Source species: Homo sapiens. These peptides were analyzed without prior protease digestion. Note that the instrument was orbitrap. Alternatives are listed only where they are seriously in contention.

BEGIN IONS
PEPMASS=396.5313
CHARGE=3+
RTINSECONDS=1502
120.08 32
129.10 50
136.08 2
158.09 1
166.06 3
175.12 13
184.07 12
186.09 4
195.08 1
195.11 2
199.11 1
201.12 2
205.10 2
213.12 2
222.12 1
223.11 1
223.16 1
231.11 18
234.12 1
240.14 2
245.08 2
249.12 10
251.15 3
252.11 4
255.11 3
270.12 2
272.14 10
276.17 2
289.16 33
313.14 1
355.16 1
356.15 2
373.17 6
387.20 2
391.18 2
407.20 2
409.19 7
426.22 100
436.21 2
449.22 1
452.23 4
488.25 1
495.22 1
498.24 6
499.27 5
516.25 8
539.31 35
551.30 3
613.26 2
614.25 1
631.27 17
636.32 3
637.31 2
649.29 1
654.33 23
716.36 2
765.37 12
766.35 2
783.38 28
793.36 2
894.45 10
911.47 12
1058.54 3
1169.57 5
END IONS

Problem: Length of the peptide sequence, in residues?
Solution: It has 9 residues.

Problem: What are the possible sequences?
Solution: EFKEDIHNR, 99%

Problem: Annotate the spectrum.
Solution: immonium F = 120.08 | y1-NH3 = 158.09 | y1 = 175.12 | y3-NH3^2 = 205.10 | internal IH-CO = 223.16 | internal ED = 245.08 | a2 = 249.12 | internal IH = 251.15 | internal HN = 252.11 | y2-NH3 = 272.14 | internal FK = 276.17 | y2 = 289.16 | b6-NH3^2 = 373.17 | b3-H2O = 387.20 | y3-NH3 = 409.19 | y3 = 426.22 | internal EDIH = 495.22 | b8-H2O^2 = 498.24 | b4-H2O = 516.25 | y4 = 539.31 | b5-H2O = 631.27 | y5-H2O = 636.32 | y5-NH3 = 637.31 | b5 = 649.29 | y5 = 654.33 | y6-H2O = 765.37 | y6-NH3 = 766.35 | y6 = 783.38 | y7-NH3 = 894.45 | y7 = 911.47 | y8 = 1058.54

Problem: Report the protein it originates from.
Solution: Transcription elongation factor A protein-like 9 (TCEAL9, Q9UHQ7), residues 55 to 63.